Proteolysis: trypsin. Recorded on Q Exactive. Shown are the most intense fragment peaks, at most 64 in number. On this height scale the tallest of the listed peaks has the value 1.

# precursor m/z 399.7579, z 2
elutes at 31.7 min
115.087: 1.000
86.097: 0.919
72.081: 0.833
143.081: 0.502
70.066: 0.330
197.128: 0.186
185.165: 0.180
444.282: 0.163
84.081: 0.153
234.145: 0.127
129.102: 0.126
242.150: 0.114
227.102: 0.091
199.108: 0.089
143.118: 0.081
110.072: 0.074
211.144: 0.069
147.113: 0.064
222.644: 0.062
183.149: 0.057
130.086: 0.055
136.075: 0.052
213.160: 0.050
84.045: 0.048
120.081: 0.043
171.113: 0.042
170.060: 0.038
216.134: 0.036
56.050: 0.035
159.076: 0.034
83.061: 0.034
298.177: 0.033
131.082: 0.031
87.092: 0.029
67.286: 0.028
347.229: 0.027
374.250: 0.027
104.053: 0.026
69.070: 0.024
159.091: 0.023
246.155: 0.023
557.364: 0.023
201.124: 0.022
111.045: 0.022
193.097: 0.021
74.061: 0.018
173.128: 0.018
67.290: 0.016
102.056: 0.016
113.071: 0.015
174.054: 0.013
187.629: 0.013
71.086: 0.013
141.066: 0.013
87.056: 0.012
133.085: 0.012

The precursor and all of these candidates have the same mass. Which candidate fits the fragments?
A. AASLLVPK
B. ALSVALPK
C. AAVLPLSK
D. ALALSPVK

C (AAVLPLSK). The number of matched b and y ions is 2 for A, 1 for B, 8 for C and 1 for D.

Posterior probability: 99%
Labelled peaks: imm(P) at 70.066 | imm(V) at 72.081 | imm(K-17) at 84.081 | imm(L/I) at 86.097 | a2 at 115.087 | y1-18 at 129.102 | y1-17 at 130.086 | b2 at 143.081 | internal-AV-28 at 143.118 | y1 at 147.113 | internal-AV at 171.113 | internal-LS-28 at 173.128 | internal-LP-28 at 183.149 | internal-VL-28 at 185.165 | internal-LS at 201.124 | internal-LP at 211.144 | internal-VL at 213.160 | y2-18 at 216.134 | y4^2 at 222.644 | y2 at 234.145 | b3 at 242.150 | internal-PLS at 298.177 | y3 at 347.229 | y4 at 444.282 | y5 at 557.364